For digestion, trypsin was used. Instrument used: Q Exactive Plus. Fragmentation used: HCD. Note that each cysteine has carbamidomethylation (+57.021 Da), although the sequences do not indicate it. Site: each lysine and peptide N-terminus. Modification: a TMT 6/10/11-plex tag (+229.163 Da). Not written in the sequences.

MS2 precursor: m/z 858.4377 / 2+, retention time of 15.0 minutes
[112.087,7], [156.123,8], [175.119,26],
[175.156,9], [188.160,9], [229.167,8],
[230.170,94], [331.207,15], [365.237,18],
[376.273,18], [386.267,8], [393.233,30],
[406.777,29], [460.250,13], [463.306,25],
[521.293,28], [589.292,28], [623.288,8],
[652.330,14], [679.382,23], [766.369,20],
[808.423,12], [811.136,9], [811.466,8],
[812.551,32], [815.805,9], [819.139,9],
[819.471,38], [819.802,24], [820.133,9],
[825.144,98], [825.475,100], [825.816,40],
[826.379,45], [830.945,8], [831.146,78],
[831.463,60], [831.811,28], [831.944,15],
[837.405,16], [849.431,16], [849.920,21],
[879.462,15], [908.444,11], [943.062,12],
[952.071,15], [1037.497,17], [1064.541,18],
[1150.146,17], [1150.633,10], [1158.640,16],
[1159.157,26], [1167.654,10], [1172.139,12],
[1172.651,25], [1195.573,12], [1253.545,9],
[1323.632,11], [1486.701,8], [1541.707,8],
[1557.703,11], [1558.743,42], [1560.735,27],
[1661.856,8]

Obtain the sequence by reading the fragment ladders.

The 2+ precursor at m/z 858.4377 corresponds to a neutral mass of 1714.861 Da.

For the y series, read from the C-terminus and start from water plus a proton (19.018):
y1 376.273: +357.255 = K(+229.16)
y2 463.306: +87.033 = S
y4 679.382: +216.076 = possibly D + T, or E + S
y5 808.423: +129.041 = E
y6 879.462: +71.039 = A
y8 1064.541: +185.079 = possibly A + N, or G + Q
y9 1195.573: +131.032 = M
y10 1323.632: +128.059 = Q
From the last y ion to the intact peptide (MH+): 392.24 = Y with the terminal +229.16

b series read N-terminus first; origin at a proton (1.007):
b1 393.233: +392.226 = Y with the terminal +229.16
b2 521.293: +128.060 = Q
b3 652.330: +131.037 = M
b4 766.369: +114.039 = N
b5 837.405: +71.036 = A
b6 908.444: +71.039 = A
b7 1037.497: +129.053 = E

Reading, N- to C-terminus: YQMNAAE[216.076]SK (unresolved stretches are given as masses).

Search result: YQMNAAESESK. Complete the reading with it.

SE weighs 216.075, for the gap of 216.076.
The whole peptide comes to 1714.860 Da, against 1714.861 measured.

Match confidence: confident
Matched peaks: 230.170 [tag ion], 393.233 [b(1)], 589.292 [y(9)-H2O++], 521.293 [b(2)], 463.306 [y(2)], 679.382 [y(4)], 849.920 [precursor-NH3++], 766.369 [b(4)], 1064.541 [y(8)], 376.273 [y(1)], 365.237 [a(1)], 1037.497 [b(7)], 837.405 [b(5)], 849.431 [precursor-H2O++], 879.462 [y(6)], 652.330 [b(3)], 1195.573 [y(9)], 808.423 [y(5)], 1323.632 [y(10)], 908.444 [b(6)], 1253.545 [b(9)]